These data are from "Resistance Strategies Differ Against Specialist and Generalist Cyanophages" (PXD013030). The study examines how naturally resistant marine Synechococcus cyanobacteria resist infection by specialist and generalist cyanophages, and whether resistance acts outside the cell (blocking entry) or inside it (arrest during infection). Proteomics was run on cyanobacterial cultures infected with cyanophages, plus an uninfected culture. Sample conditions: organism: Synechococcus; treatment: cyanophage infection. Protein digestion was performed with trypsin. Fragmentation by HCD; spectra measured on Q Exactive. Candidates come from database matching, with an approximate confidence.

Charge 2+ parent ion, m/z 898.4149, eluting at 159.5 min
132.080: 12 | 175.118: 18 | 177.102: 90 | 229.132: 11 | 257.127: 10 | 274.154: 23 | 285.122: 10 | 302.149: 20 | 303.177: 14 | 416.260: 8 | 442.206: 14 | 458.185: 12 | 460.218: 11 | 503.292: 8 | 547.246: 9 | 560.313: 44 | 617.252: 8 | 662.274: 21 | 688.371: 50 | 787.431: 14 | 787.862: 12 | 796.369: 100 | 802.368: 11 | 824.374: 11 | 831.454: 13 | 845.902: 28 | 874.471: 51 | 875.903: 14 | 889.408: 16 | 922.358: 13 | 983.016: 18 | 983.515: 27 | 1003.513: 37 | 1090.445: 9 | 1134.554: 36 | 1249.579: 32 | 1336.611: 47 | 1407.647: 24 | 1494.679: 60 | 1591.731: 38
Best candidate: [Carbamidomethyl]-FPSASDMESVQGSIQR
ID confidence: leaning, 70%
Other contenders: none
Precursor neutral mass: 1794.815 Da
Peak assignments:
175.118 y1
303.177 y2
416.260 y3
503.292 y4
560.313 y5
688.371 y6
874.471 y8
1003.513 y9
1134.554 y10
1249.579 y11
1336.611 y12
1407.647 y13
1494.679 y14
1591.731 y15
796.369 y15^2+
302.149 b2
460.218 b4
547.246 b5
662.274 b6
922.358 b8
787.862 y15-17^2+
442.206 b4-18
1090.445 b10-18
177.102 a1
274.154 a2
889.408 p-18^2+
458.185 internal PSASD